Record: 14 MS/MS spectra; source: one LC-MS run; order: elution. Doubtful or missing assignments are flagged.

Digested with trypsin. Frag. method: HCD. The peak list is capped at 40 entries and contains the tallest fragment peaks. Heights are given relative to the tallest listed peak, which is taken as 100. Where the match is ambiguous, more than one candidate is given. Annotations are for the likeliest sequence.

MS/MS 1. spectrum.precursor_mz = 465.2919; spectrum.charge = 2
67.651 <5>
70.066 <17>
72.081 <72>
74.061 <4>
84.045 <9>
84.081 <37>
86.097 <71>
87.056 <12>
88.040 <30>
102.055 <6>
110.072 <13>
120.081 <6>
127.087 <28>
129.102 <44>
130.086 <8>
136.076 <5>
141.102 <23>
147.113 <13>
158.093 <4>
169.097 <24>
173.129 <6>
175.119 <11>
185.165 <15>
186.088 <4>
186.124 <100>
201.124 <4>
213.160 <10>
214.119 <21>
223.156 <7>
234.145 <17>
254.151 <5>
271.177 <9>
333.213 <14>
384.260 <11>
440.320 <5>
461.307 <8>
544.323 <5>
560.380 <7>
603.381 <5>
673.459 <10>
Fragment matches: y1 +K at 147.113 | y2 +S at 234.145 | y3 +V at 333.213 | y4 +K at 461.307 | y5 +V at 560.380 | y6 +I at 673.459 | y1-H2O at 129.102 | y1-NH3 at 130.086 | internal VIVK at 440.320 | Imm-V at 72.081 | Imm-K-NH3 at 84.081 | Imm-L/I at 86.097 | Imm-N at 87.056
Best hit: [Carbamyl]-NVIVKVSK
Estimated confidence: 0.40
Other contenders: NVIVK[Carbamyl]VSK (prob. 0.20)

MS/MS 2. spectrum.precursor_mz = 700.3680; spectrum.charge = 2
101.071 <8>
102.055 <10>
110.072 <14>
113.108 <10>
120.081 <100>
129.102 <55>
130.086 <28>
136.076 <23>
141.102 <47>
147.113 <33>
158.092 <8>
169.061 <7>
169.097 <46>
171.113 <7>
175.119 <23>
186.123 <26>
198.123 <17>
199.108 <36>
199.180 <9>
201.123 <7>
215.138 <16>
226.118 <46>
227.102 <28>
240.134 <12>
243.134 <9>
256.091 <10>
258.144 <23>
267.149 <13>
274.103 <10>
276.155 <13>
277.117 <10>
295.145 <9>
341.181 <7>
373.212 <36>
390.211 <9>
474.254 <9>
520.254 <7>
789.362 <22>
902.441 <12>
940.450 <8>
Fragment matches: y1 +K at 147.113 | y2 +E at 276.155 | y3 +P at 373.212 | y4 +T at 474.254 | b3 +FGK[Carbamidomethyl] at 390.211 | y1-H2O at 129.102 | y1-NH3 at 130.086 | y2-H2O at 258.144 | b4-NH3 at 520.254 | Imm-E at 102.055 | Imm-F at 120.081
Best hit: FGK[Carbamidomethyl]FFEITPEK
Estimated confidence: 0.40
Other contenders: [Carbamidomethyl]-FGKFFEITPEK (prob. 0.30)

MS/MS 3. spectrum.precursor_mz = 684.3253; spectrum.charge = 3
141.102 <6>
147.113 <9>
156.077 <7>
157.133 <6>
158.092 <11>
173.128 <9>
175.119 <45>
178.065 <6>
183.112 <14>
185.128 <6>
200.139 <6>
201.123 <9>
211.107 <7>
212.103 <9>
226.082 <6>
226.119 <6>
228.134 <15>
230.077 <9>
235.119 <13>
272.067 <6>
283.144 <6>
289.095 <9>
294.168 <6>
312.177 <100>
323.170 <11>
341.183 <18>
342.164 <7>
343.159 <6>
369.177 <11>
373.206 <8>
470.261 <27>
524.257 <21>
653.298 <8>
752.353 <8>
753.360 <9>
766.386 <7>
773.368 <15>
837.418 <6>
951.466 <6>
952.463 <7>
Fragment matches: y1 +R at 175.119 | y2 +H at 312.177 | y4 +PD at 524.257 | y5 +E at 653.298 | y6 +L at 766.386 | y7 +A at 837.418 | y8 +N at 951.466 | b2 +LN at 228.134 | y1-NH3 at 158.092 | y2-H2O at 294.168 | b2-NH3 at 211.107 | a2 at 200.139 | internal AL-CO at 157.133 | internal AL at 185.128 | internal QC[Carbamidomethyl] at 289.095 | internal N[Deamidated]IN at 343.159 | y8 isotope at 952.463
Best hit: LNQC[Carbamidomethyl]QLDN[Deamidated]INALEPDHR
Estimated confidence: 0.40
Other contenders: LNQC[Carbamidomethyl]Q[Deamidated]LDNINALEPDHR (prob. 0.25); LNQ[Deamidated]C[Carbamidomethyl]QLDNINALEPDHR (prob. 0.25); LNQC[Carbamidomethyl]QLDNIN[Deamidated]ALEPDHR (prob. 0.10)

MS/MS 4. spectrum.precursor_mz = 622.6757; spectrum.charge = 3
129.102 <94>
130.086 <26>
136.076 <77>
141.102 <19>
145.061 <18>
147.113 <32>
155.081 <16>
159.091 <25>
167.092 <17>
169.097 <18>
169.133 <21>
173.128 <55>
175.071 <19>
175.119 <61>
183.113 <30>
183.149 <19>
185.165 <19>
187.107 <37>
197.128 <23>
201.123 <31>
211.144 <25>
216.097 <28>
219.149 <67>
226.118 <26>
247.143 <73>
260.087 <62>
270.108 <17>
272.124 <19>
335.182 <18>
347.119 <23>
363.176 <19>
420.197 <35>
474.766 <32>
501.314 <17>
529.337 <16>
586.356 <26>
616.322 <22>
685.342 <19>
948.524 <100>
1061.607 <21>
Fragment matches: y1 +K at 147.113 | y5 at 529.337 | y9 at 948.524 | y9++ at 474.766 | y10 +I at 1061.607 | b2 +LS at 201.123 | y1-H2O at 129.102 | y1-NH3 at 130.086 | b2-H2O at 183.113 | a2 at 173.128 | internal PAG at 226.118 | internal SGD at 260.087 | internal GDV at 272.124 | internal SSGD at 347.119 | internal PAGH[Carbamidomethyl] at 420.197 | internal PAGH[Carbamidomethyl]PV at 616.322
Best hit: LSSGDVFVIPAGH[Carbamidomethyl]PVSVK
Estimated confidence: 0.30
Other contenders: none found

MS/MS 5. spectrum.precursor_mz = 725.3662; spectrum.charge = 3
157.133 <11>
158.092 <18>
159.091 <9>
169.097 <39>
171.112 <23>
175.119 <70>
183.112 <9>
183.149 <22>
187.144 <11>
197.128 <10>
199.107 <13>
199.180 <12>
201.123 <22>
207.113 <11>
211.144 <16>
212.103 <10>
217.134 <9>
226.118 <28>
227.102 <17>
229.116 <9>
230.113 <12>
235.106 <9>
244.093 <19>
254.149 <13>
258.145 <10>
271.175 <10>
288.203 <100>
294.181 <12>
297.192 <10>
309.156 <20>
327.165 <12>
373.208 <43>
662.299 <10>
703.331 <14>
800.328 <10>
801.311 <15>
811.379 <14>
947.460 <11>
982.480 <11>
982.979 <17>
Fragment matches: y1 +R at 175.119 | y2 +L at 288.203 | y5 +NE[Carbamidomethyl]D at 703.331 | y13++ at 811.379 | y17++ at 982.480 | b2 +LP at 211.144 | y1-NH3 at 158.092 | y2-NH3 at 271.175 | a2 at 183.149 | internal AGT-H2O at 212.103 | internal PAG at 226.118 | internal AGT at 230.113 | internal PAGT at 327.165 | y17++ isotope at 982.979
Best hit: LPAGTIAYLANRDDNE[Carbamidomethyl]DLR
Estimated confidence: 0.20
Other contenders: LPAGTIAYLANRDDNED[Carbamidomethyl]LR (prob. 0.15)

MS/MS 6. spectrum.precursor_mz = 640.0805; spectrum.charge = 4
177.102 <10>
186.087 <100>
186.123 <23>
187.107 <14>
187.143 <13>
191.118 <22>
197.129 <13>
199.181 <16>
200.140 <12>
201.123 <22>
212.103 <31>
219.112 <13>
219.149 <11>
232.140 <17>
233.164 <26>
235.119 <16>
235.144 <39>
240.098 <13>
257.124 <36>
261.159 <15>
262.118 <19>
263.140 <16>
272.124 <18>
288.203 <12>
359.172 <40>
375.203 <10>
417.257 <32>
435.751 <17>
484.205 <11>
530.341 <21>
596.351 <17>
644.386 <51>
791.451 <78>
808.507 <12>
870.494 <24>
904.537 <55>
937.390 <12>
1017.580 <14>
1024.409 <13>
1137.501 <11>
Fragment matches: y2 +GR at 232.140 | y3 +K[Carbamidomethyl] at 417.257 | y4 +I at 530.341 | y5 +N at 644.386 | y6 +F at 791.451 | y7 +L at 904.537 | b2 +AN at 186.087 | b3 +A at 257.124 | b3-NH3 at 240.098 | internal AF-CO at 191.118 | internal LS at 201.123 | internal AF at 219.112 | internal FL-CO at 233.164 | internal PH at 235.119 | internal FL at 261.159 | internal FN at 262.118 | internal LFN at 375.203
Best hit: ANAFLSPHHYDSEAILFNIK[Carbamidomethyl]GR
Estimated confidence: 0.40
Other contenders: none found

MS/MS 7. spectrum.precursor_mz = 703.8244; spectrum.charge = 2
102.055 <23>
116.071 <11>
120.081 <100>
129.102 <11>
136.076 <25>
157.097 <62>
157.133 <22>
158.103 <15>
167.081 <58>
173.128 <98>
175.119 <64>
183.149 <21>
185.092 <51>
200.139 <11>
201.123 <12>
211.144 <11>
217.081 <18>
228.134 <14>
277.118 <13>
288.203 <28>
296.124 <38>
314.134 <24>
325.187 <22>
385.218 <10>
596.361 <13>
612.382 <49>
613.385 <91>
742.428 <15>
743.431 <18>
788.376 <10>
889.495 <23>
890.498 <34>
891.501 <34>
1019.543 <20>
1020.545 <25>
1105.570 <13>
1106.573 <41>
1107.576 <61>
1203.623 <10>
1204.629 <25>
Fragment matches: y1 +R at 175.119 | y5 at 788.376 | a2 at 157.133 | Imm-F at 120.081 | Imm-Y at 136.076
Best hit: ALFGDDYYIC[Propionamide]R
Estimated confidence: 0.30
Other contenders: none found

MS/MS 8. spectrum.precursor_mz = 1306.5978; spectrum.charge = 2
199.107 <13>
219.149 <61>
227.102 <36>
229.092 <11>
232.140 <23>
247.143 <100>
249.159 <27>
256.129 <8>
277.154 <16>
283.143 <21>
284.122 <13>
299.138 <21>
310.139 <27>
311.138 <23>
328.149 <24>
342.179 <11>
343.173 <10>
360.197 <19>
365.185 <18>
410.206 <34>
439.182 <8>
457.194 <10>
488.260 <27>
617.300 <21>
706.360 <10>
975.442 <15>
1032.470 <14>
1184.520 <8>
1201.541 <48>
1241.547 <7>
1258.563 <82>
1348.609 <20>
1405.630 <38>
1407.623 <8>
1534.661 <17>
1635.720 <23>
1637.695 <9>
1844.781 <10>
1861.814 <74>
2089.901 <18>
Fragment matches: y2 +GR at 232.140 | y3 +Q at 360.197 | y4 +Q at 488.260 | y5 +E at 617.300 | y8 +TQE[Carbamidomethyl] at 1032.470 | y10 +PE at 1258.563 | y11 +F at 1405.630 | y12 +E at 1534.661 | y13 +T at 1635.720 | y15 +PE at 1861.814 | y18 +GGN at 2089.901 | b2 +VF at 247.143 | b3 +Y at 410.206 | y3-NH3 at 343.173 | y15-NH3 at 1844.781 | a2 at 219.149 | internal PE-CO at 199.107 | internal PE at 227.102 | internal GGN at 229.092 | internal YL-CO at 249.159 | internal YL at 277.154 | internal FY-CO at 283.143 | internal PET-H2O at 310.139 | internal FY at 311.138 | internal PET at 328.149 | internal LGGN at 342.179 | internal PETE at 457.194
Best hit: VFYLGGNPETEFPETQE[Carbamidomethyl]EQQGR
Estimated confidence: 0.25
Other contenders: VFYLGGNPETEFPE[Carbamidomethyl]TQEEQQGR (prob. 0.20); VFYLGGNPETE[Carbamidomethyl]FPETQEEQQGR (prob. 0.20)

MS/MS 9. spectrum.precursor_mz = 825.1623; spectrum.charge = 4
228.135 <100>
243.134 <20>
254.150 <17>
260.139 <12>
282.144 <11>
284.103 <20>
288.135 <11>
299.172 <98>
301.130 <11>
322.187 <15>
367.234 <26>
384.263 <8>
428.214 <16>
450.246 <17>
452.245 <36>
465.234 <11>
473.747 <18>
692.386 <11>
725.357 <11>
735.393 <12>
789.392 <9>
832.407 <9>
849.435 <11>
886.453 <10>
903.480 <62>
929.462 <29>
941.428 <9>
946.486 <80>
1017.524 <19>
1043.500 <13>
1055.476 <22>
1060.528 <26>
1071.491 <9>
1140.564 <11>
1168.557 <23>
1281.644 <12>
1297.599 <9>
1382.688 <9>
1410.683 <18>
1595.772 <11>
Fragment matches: y2 +FR at 322.187 | y3 +Q at 450.246 | y5 +NK[Carbamyl] at 735.393 | y6 +N at 849.435 | y7 +P at 946.486 | y7++ at 473.747 | y8 +N at 1060.528 | b2 +LN at 228.135 | b3 +A at 299.172 | b15 at 1595.772 | y6-NH3 at 832.407 | y7-NH3 at 929.462 | y7-NH3++ at 465.234 | y8-NH3 at 1043.500 | b3-NH3 at 282.144 | internal LE at 243.134 | internal TW-CO at 260.139 | internal TW at 288.135 | internal WN at 301.130 | internal NALE at 428.214 | internal PDNRIE at 725.357
Best hit: LNALEPDNRIESEGGLIETWNPNNK[Carbamyl]QFR
Estimated confidence: 0.40
Other contenders: none found

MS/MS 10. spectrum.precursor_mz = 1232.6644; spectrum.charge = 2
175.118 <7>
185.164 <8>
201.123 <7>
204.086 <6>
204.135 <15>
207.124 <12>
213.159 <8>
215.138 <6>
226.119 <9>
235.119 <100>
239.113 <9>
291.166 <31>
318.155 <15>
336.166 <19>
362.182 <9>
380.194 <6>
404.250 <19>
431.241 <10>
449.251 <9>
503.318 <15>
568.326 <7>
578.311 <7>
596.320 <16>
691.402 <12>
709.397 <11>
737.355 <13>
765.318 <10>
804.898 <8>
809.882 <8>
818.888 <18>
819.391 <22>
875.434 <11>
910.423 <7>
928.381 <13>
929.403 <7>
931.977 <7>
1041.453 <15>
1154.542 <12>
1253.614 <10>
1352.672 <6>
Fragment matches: y2 +GK at 204.135 | y3 +S at 291.166 | y4 +L at 404.250 | y5 +V at 503.318 | b2 +PH at 235.119 | b3 +T at 336.166 | b4 +I at 449.251 | b5 +F at 596.320 | b6 +L at 709.397 | b13++ at 737.355 | b14++ +Y at 818.888 | b15++ +I at 875.434 | b16++ +L at 931.977 | b3-H2O at 318.155 | b4-H2O at 431.241 | b5-H2O at 578.311 | b6-H2O at 691.402 | b14-H2O++ at 809.882 | a2 at 207.124 | a5 at 568.326 | internal LV-CO at 185.164 | internal LS at 201.123 | internal LV at 213.159 | internal TI at 215.138 | internal PQ at 226.119 | internal HT at 239.113 | b14++ isotope at 819.391
Best hit: PHTIFLPQHTDADYILVVLSGK
Estimated confidence: 0.99
Other contenders: none found
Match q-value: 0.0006

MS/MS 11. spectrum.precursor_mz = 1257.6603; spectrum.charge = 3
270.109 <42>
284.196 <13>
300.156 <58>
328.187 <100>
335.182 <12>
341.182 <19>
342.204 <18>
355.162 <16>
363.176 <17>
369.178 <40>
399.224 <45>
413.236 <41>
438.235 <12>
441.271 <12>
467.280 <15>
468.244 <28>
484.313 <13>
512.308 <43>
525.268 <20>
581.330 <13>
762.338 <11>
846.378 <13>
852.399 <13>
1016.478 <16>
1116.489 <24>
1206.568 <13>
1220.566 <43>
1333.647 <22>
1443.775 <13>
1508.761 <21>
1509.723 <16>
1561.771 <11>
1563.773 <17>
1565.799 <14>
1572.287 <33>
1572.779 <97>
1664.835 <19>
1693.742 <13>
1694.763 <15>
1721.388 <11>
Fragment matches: y7 at 846.378 | y9 +GI at 1016.478 | y11 +GF at 1220.566 | y12 +L at 1333.647 | y14 +N[Deamidated]L at 1561.771
Best hit: LSPGDVVIIPAGHPVAITASSNLN[Deamidated]LLGFGINAENNER
Estimated confidence: 0.50
Other contenders: LSPGDVVIIPAGHPVAITASSN[Deamidated]LNLLGFGINAENNER (prob. 0.05)

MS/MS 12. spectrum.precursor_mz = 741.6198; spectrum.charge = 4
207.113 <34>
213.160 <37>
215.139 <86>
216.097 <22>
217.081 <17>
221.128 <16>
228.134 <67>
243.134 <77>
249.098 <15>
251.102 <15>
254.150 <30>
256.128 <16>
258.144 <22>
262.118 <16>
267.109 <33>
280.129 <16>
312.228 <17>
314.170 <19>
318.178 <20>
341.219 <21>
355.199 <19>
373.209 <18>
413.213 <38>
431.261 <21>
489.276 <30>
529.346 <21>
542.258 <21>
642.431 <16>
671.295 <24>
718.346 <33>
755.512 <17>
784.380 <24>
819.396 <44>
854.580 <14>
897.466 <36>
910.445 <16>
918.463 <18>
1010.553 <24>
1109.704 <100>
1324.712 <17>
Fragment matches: y3 +HEK at 413.213 | y3++ at 207.113 | y4 +E at 542.258 | y5 +E at 671.295 | y6 +L at 784.380 | y7 +L at 897.466 | y8 +I at 1010.553 | y10 +EK[Carbamidomethyl] at 1324.712 | b2 +NI at 228.134 | b3 +L at 341.219 | y2-H2O at 258.144 | internal LEA at 314.170
Best hit: NILEASFNTDYEEIEK[Carbamidomethyl]ILLEEHEK
Estimated confidence: 0.30
Other contenders: NILEASFNTDYEEIE[Carbamidomethyl]KILLEEHEK (prob. 0.05)

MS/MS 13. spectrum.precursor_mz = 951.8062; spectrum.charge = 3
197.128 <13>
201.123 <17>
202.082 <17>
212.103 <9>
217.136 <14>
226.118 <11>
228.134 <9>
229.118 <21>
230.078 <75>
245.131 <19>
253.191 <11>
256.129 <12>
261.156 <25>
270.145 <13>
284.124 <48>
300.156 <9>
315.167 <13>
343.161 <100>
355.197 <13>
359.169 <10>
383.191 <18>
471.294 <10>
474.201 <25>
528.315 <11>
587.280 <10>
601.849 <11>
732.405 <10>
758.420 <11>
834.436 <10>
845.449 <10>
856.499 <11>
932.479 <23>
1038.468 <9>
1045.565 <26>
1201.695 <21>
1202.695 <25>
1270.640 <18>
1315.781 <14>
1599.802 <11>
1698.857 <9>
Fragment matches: y2 +NK at 261.156 | y4 +PI at 471.294 | y5 +G at 528.315 | y7 +GF at 732.405 | y15 at 1599.802 | y16 +V at 1698.857 | b2 +VP at 197.128 | b4 +GE at 383.191 | b11-H2O at 1038.468 | a4 at 355.197
Best hit: VPGEPTDTATSVVETVTSTVQGFGPINK with a sodium ion in place of a proton (+21.982 Da); the site is not settled
Estimated confidence: 0.40
Other contenders: none found

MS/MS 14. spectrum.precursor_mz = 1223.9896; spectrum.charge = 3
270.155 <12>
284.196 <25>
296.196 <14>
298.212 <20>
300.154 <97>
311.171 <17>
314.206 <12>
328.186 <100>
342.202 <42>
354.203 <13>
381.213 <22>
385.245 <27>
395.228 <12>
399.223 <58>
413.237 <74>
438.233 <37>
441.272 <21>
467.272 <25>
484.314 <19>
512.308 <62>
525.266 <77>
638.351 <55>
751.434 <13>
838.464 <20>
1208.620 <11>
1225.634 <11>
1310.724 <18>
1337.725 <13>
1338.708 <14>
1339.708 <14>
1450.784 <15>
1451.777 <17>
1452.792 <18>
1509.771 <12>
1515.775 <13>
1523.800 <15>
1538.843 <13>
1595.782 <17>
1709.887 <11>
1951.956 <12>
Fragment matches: y3 +FSK at 381.213 | y4 +G at 438.233 | y5 +S at 525.266 | y6 +L at 638.351 | y7 +I at 751.434 | y8 +S at 838.464 | y11 +NQQ at 1208.620 | y15 at 1595.782 | b3 +VLD at 328.186 | b4 +L at 441.272 | b5 +A at 512.308 | y6-NH3++ at 311.171 | y18-NH3 at 1951.956 | b32-H2O++ at 1709.887 | a5 at 484.314 | internal LLS-H2O at 296.196 | internal LAI at 298.212 | internal DLA at 300.154 | internal LLS at 314.206 | internal LDL at 342.202 | internal LDLA at 413.237 | internal PVNR at 467.272
Best hit: VLDLAIPVNRPGQIQSFLLSGN[Deamidated]QNQQSILSGFSK
Estimated confidence: 0.30
Other contenders: VLDLAIPVNRPGQLQSFLLSGN[Deamidated]QNQQSILSGFSK (prob. 0.30); VLDLAIPVNRPGQIQSFLLSGNQ[Deamidated]NQQSILSGFSK (prob. 0.15)